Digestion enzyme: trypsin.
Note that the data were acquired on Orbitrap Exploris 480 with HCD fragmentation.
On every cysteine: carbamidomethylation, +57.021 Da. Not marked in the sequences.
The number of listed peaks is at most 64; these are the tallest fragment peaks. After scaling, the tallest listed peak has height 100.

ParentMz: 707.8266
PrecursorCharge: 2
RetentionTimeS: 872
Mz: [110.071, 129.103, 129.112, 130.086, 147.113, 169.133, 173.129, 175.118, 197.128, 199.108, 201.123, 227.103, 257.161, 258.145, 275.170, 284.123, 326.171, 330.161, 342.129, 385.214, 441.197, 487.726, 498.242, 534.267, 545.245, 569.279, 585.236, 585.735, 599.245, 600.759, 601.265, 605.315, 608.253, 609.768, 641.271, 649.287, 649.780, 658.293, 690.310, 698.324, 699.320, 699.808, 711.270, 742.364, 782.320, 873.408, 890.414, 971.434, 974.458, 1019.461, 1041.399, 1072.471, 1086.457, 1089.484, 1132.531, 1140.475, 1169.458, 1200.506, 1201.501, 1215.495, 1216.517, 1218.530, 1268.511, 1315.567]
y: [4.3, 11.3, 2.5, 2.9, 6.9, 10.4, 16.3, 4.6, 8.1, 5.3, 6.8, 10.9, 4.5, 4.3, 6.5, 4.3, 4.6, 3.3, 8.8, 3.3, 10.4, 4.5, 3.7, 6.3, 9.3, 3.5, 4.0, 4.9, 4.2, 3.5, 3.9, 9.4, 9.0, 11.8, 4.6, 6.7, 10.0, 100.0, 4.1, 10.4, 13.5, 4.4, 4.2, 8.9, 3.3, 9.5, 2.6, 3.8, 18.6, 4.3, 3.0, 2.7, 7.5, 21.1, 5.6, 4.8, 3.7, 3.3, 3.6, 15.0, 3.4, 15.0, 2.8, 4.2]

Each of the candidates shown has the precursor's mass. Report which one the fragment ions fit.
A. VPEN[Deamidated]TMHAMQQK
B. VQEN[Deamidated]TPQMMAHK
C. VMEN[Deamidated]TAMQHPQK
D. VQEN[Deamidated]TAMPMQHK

The answer is A.

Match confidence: secure
Peak identities:
110.071 → immonium H
129.103 → y1-18
130.086 → y1-17
147.113 → y1
169.133 → a2
197.128 → b2
199.108 → PE-28 internal
227.103 → PE internal
257.161 → y2-18
258.145 → y2-17
275.170 → y2
326.171 → b3
342.129 → PEN[Deamidated] internal
441.197 → b4
487.726 → y8^2
534.267 → y4
545.245 → y9^2
600.759 → y10-18^2
601.265 → y10-18^2 13C
605.315 → y5
609.768 → y10^2
649.287 → y11-18^2
649.780 → y11-17^2
658.293 → y11^2
699.320 → precursor-17^2
742.364 → y6
873.408 → y7
974.458 → y8
1072.471 → y9-17
1089.484 → y9
1140.475 → b10
1200.506 → y10-18
1201.501 → y10-17
1218.530 → y10
1315.567 → y11